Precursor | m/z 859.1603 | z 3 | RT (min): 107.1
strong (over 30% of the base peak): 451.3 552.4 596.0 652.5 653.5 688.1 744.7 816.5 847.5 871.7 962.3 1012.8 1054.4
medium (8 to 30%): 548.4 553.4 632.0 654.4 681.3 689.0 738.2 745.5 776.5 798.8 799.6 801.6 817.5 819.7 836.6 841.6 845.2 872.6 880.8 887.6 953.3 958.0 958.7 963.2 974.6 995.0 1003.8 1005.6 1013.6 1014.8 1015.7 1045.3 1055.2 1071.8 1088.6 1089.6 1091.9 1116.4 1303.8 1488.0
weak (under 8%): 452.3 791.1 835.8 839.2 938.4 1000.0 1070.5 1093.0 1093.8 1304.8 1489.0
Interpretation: [TMTpro]-TMELLINAIAINSAYTTK[TMTpro]
Chance of being right: 0.99
Chemical formula: C103[13C]14H197N23[15N]4O34S
Calculated mass: 2574.4588 Da
Mass error: +0.1 ppm
Explained intensity: 65%
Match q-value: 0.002
Observed mass: 2574.459 Da
Order not fixed by the main ion series: T1-I6, N7-A8
Annotation:
- y1, 451.3
- y1 13C, 452.3
- y2, 552.4
- y2 13C, 553.4
- b8(2+), 596.0
- b9(2+), 652.5
- y3, 653.5
- y3 13C, 654.4
- b10(2+), 688.1
- b11(2+), 744.7
- b12(2+), 801.6
- y4, 816.5
- y4 13C, 817.5
- b13(2+), 845.2
- b14-18(2+), 871.7
- b14(2+), 880.8
- y5, 887.6
- b15(2+), 962.3
- y6, 974.6
- b16-18(2+), 1003.8
- b6, 1005.6
- b16(2+), 1012.8
- b17-18(2+), 1054.4
- y7-18, 1070.5
- y7, 1088.6
- y7 13C, 1089.6
- b9, 1303.8
- b9 13C, 1304.8
- b11, 1488.0
- b11 13C, 1489.0

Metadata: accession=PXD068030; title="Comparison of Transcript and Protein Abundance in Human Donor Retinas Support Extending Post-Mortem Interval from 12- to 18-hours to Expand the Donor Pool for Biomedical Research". The origin of the sample is Homo sapiens. Sample conditions: material: retina (macular punch inferior to fovea); mixed in multiplex: post-mortem interval 12 h and 18 h, 7 donors; fraction: high pH fraction 40% acetonitrile. Proteolysis was carried out with trypsin. Fragmentation: CID; instrument: Orbitrap Eclipse. Expect fragment mass errors of up to 0.5 m/z.